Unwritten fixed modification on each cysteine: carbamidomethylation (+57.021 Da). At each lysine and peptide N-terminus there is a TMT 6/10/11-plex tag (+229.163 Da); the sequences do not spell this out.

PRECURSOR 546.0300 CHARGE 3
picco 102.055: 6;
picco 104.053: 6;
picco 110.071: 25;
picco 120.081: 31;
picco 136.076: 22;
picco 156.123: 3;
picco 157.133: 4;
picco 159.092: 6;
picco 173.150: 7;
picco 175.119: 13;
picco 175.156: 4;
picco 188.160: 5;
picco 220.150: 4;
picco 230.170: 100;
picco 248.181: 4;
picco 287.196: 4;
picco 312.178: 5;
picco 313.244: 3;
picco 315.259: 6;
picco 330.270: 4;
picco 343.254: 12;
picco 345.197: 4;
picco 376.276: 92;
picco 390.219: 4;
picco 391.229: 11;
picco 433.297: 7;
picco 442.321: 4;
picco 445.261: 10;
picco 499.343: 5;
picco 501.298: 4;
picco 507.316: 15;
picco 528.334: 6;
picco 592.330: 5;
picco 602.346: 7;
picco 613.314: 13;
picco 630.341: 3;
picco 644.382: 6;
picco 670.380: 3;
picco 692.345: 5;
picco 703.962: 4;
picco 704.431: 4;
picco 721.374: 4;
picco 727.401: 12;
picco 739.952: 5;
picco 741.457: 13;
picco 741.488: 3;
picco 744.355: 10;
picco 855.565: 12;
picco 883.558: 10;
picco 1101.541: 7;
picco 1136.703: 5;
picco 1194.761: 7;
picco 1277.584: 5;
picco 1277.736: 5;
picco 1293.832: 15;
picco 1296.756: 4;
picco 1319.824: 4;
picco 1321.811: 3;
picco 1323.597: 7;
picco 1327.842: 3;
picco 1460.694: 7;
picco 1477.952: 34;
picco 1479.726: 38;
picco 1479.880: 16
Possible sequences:
* IVGLQYKK (0.90)
Elemental formula: C69[13C]12H137N14[15N]3O17 | Theoretical neutral mass: 1635.0692 Da | Mass error: -0.6 ppm | Intensity explained: 37% | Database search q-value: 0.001
Peaks accounted for:
m/z 376.276: y1+
m/z 1194.761: y6+
m/z 1293.832: y7+
m/z 343.254: b1+
m/z 442.321: b2+
m/z 499.343: b3+
m/z 315.259: a1+
m/z 136.076: Y immonium
m/z 230.170: intact tag

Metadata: Biological source: Homo sapiens. Sample details: material: esophageal biopsy; multiplexed: Barrett's esophagus, paired adjacent normal and non-Barrett's control biopsies. Digestion protease: trypsin. Spectrometer: Q Exactive HF-X. These are deconvoluted peaks, so an ion of higher charge, the precursor included, can appear at its 1+ m/z.